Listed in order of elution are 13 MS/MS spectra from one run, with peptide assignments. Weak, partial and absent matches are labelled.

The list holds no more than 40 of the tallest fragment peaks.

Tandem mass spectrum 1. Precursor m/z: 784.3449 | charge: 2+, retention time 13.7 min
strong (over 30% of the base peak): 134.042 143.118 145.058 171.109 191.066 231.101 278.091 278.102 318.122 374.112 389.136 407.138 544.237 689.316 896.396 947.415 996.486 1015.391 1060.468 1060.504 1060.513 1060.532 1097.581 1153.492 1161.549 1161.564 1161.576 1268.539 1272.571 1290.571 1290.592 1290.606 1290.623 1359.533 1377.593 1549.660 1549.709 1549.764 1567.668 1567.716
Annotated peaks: 1567.668 -> p, 278.102 -> y3, 1290.592 -> b11, 191.066 -> y2, 145.058 -> int. SG, 1272.571 -> b11-H2O, 143.118 -> a2, 1060.504 -> b9, 947.415 -> b8, 171.109 -> b2, 407.138 -> y4, 1268.539 -> y11, 544.237 -> b5, 1161.549 -> b10, 689.316 -> b12++, 896.396 -> y8, 389.136 -> y4-H2O, 1377.593 -> b12, 1153.492 -> y10, 134.042 -> y1, 231.101 -> int. TE
Leading candidate: GLEDEQKM[Oxidation]LTESGD
Assignment confidence: 99%
Next best: n/a

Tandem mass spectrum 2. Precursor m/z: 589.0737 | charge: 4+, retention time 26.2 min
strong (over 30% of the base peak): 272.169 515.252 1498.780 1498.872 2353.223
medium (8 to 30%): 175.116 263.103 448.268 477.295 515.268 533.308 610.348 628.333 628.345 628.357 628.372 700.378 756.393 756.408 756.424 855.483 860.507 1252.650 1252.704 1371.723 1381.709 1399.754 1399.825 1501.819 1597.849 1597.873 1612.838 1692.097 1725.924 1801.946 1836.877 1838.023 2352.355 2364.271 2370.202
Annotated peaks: 272.169 -> y2, 1498.780 -> b12, 515.252 -> y4, 700.378 -> b11++, 1252.650 -> b10, 756.393 -> y6, 1725.924 -> b14, 855.483 -> y7, 1399.754 -> b11, 628.345 -> y5, 1381.709 -> b11-H2O, 1371.723 -> a11, 175.116 -> y1, 533.308 -> b13+++, 610.348 -> b5, 1597.873 -> b13, 860.507 -> b7
Leading candidate: [Gln->pyro-Glu]-QKKEIHLYQTFVVQLQDPR
Assignment confidence: 99%
Next best: n/a

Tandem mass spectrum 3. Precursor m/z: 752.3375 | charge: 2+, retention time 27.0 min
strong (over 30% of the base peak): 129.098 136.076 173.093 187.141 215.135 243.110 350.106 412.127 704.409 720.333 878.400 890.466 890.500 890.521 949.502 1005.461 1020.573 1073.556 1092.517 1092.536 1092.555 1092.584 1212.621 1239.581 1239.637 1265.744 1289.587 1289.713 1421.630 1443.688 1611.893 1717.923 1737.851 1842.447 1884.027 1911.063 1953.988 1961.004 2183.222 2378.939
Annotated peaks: 890.500 -> b7, 1239.581 -> b10, 704.409 -> b6, 1092.555 -> b9, 720.333 -> p-CH4SO++, 412.127 -> y3, 215.135 -> b2, 187.141 -> a2
Leading candidate: TLVRSFWSDM[Oxidation]MD
Assignment confidence: 80%
Next best: TLVRSFWSDMM[Oxidation]D - 5%

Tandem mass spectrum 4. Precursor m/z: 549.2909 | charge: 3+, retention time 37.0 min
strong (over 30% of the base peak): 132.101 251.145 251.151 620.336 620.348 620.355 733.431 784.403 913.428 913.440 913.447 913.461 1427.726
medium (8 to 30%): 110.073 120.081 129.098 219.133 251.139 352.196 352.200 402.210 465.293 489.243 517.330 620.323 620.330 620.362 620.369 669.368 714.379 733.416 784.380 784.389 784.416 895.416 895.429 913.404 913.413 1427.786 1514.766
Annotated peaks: 620.348 -> y6, 913.440 -> b8, 251.151 -> b2, 784.403 -> b7, 1427.726 -> b13, 733.431 -> y7, 132.101 -> y1, 1514.766 -> b14, 219.133 -> y2, 120.081 -> Imm-F, 620.323 -> b11-H2O++, 714.379 -> b13++, 402.210 -> int. CKVA, 110.073 -> Imm-H, 465.293 -> b4, 517.330 -> y5, 895.429 -> b8-H2O, 489.243 -> y9++, 352.196 -> b3, 669.368 -> b6
Leading candidate: LHTLFGDELCKVASL
Assignment confidence: 99%
Next best: n/a

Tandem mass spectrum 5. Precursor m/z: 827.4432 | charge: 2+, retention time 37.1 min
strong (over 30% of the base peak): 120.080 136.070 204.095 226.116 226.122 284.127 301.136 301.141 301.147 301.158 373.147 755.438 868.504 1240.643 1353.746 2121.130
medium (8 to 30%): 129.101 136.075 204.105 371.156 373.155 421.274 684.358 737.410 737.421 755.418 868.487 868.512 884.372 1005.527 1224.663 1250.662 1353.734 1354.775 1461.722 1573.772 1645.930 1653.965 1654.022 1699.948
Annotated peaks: 301.147 -> y3, 868.504 -> b8, 1240.643 -> b12, 284.127 -> y3-NH3, 204.095 -> y2, 1353.734 -> b13, 755.418 -> b7, 684.358 -> b6, 373.155 -> int. PM[Oxidation]GA, 737.410 -> b7-H2O
Leading candidate: TPLLMQALPM[Oxidation]GALPQG
Assignment confidence: 90%
Next best: n/a

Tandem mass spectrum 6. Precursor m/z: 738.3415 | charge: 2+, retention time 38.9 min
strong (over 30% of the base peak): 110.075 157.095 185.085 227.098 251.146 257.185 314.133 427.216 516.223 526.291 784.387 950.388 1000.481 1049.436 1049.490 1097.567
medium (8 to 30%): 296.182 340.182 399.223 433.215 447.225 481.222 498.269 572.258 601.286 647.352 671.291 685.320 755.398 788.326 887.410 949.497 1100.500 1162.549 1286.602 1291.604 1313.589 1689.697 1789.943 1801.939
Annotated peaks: 950.388 -> y9, 314.133 -> b3, 516.223 -> y5, 1049.436 -> y10, 427.216 -> b4, 526.291 -> b5, 185.085 -> b2, 157.095 -> a2, 399.223 -> a4, 1162.549 -> y11, 340.182 -> int. PEL, 1313.589 -> b12, 1291.604 -> y12
Leading candidate: SPELVCSMLHLCSG
Assignment confidence: 90%
Next best: n/a

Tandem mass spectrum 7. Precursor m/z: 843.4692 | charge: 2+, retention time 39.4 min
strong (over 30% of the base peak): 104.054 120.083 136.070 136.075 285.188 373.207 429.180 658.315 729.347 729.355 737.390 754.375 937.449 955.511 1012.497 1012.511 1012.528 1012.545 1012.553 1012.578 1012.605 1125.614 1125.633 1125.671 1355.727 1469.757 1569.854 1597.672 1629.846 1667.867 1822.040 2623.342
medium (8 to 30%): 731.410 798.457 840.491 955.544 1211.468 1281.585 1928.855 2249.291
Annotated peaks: 1125.633 -> b12, 729.355 -> b8, 1469.757 -> b16, 104.054 -> Imm-M, 658.315 -> b7, 1355.727 -> b14, 1012.545 -> b11, 955.511 -> b10, 731.410 -> y8
Leading candidate: DVGSNKGAIIGLMVGGVV
Assignment confidence: 90%
Next best: n/a

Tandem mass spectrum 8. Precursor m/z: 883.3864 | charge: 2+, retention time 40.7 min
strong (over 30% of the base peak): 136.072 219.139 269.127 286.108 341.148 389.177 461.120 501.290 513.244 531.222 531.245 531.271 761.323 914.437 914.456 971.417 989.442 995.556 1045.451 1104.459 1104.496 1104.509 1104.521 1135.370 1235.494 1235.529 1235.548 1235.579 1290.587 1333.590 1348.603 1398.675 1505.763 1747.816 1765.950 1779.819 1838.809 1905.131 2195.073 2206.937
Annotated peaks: 1104.496 -> y10, 989.442 -> y9, 971.417 -> y9-H2O, 1235.529 -> y11, 513.244 -> b5-H2O, 761.323 -> y7, 1348.603 -> y12, 1290.587 -> b11, 286.108 -> b3-H2O, 531.245 -> b5
Leading candidate: STDNLMDDIERAVDDG
Assignment confidence: 90%
Next best: n/a

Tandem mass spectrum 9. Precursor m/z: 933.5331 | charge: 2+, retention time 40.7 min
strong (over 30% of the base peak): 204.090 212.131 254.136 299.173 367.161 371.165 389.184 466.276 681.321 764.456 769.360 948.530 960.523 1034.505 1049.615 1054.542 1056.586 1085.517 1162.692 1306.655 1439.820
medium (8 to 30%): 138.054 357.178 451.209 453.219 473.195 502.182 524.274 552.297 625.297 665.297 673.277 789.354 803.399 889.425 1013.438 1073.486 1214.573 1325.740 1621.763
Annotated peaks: 466.276 -> y4, 1439.820 -> y13, 1049.615 -> y10, 1162.692 -> y11, 764.456 -> y7, 948.530 -> y9, 299.173 -> int. QAV, 524.274 -> b5-NH3, 1325.740 -> y12, 357.178 -> int. LEN
Leading candidate: LALENYITALQAVPPRP
Assignment confidence: 90%
Next best: n/a

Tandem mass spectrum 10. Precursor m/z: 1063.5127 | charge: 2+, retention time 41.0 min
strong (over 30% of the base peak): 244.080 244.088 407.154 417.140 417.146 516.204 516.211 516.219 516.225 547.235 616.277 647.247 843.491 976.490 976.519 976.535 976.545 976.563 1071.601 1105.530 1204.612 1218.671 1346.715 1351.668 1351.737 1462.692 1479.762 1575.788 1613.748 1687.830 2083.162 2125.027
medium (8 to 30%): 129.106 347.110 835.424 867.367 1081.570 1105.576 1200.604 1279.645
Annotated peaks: 417.146 -> b3, 1204.612 -> y10, 516.211 -> b4, 976.519 -> y8, 1351.668 -> y11, 647.247 -> b5, 1462.692 -> y12-NH3, 1479.762 -> y12, 1105.576 -> y9
Leading candidate: [Acetyl]-MDQVMQFVEPSRQFVKD
Assignment confidence: 90%
Next best: n/a

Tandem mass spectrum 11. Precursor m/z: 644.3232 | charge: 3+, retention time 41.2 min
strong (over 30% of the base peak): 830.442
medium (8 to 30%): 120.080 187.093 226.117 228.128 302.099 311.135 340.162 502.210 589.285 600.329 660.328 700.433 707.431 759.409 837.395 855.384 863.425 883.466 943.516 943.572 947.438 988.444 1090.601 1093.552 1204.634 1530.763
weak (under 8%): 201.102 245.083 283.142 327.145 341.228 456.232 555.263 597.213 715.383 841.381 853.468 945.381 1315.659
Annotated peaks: 830.442 -> y8, 759.409 -> y7, 660.328 -> y6, 1204.634 -> y11, 302.099 -> b3, 943.516 -> y9, 1530.763 -> y14, 1090.601 -> y10, 988.444 -> b9, 340.162 -> int. PQN, 226.117 -> int. PQ, 120.080 -> Imm-F, 883.466 -> b17-H2O++, 502.210 -> b5, 841.381 -> b8, 715.383 -> y13++, 1315.659 -> y12-NH3
Leading candidate: GEDVTPQNFLAVLRGDAE
Assignment confidence: 99%
Next best: n/a

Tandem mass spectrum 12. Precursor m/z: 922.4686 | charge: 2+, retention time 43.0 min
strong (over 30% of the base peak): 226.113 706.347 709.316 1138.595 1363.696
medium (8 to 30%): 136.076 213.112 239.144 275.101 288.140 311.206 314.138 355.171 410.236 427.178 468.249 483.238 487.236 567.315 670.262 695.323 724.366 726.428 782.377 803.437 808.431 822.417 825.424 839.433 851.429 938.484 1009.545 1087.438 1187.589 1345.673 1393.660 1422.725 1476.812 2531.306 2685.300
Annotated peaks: 1138.595 -> b12, 706.347 -> y6, 1363.696 -> b14, 825.424 -> b9, 468.249 -> int. EPQI, 1009.545 -> b11, 938.484 -> b10, 695.323 -> b8-NH3, 355.171 -> int. EPQ, 314.138 -> int. PTD, 1476.812 -> b15, 1345.673 -> b14-H2O
Leading candidate: VPTDGNAGLLAEPQIAMF
Assignment confidence: 90%
Next best: n/a

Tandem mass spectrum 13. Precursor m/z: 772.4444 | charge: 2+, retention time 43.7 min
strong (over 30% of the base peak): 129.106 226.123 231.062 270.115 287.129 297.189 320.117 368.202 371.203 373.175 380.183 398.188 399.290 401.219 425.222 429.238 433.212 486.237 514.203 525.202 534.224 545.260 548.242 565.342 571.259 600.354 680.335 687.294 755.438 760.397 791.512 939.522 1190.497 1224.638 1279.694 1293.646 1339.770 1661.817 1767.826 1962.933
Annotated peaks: 600.354 -> y6, 1339.770 -> b13, 760.397 -> b7, 548.242 -> b5, 231.062 -> b2
Leading candidate: DDLFGVILAPAKVVS
Assignment confidence: 90%
Next best: n/a

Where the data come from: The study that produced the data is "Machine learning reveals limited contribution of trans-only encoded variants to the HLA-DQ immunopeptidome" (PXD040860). Sample species: Homo sapiens. Experimental condition: run type: fraction series; strain: IHW09013; material: HLA-homozygous B lymphoblastoid cells; medium: RPMI with 15% fetal bovine serum and sodium pyruvate; extract: HLA-DQ-bound peptides (SPVL3 antibody affinity eluate); fraction: RP-HPLC fraction 26. Prep note: protease digestion skipped. The data come from TripleTOF 5600.